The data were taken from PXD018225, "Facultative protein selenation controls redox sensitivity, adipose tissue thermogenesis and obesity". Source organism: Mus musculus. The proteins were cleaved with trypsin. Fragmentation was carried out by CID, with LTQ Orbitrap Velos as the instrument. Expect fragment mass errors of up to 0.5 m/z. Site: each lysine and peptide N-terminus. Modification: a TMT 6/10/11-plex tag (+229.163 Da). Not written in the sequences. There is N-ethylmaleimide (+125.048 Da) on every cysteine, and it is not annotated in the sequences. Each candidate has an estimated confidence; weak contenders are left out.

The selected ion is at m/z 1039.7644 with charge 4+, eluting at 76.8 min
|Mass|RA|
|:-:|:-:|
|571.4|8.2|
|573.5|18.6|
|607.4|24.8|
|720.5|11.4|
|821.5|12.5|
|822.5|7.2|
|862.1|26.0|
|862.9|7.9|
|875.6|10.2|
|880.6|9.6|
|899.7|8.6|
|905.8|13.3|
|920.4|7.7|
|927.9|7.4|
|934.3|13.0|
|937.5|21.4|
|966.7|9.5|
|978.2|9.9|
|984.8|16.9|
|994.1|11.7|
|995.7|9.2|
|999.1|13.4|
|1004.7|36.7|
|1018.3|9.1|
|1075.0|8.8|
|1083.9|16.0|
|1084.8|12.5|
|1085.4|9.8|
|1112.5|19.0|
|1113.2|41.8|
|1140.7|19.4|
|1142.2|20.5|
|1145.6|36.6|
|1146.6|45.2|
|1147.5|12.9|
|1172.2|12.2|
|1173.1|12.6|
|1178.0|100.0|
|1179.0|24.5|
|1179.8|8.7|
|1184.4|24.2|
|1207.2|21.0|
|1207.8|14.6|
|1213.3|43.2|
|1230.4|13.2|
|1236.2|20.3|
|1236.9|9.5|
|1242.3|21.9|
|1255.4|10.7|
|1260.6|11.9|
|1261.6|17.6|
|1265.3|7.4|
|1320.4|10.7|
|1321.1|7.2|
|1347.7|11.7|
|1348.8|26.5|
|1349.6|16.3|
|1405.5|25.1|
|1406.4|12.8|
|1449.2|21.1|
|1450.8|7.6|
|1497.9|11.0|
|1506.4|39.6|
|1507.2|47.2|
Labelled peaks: {"607.4": "y(4)", "720.5": "y(5) +L", "821.5": "y(6) +T", "1145.6": "y(9) +PNL", "573.5": "y(9) 2+", "1260.6": "y(10) +D", "1347.7": "y(11) +S", "937.5": "y(16) 2+", "862.1": "b(11) 2+", "905.8": "b(12) 2+ +S", "1142.2": "b(17) 2+", "1178.0": "b(18) 2+ +A", "1320.4": "b(20) 2+ +GC", "1348.8": "b(21) 2+ +G", "1405.5": "b(22) 2+ +L", "1449.2": "b(23) 2+ +S", "1506.4": "b(24) 2+ +D", "1265.3": "y(23)-H2O 2+", "1450.8": "a(9)", "822.5": "y(6) isotope"}
Top hit: STSENKEEDMLSGTEADAGCGLSDPNLTLSSGK [90%]
PTMs: only the fixed ones
Chemical formula: C163[13C]12H286N41[15N]3O67S2
Calculated monoisotopic mass: 4155.0080 Da
Source protein: Leucine-rich repeat-containing protein 47 (Lrrc47, Q505F5)
Residues whose order the peaks leave open: S1-L11, G13-D17, G19-C20, P25-L27, S30-K33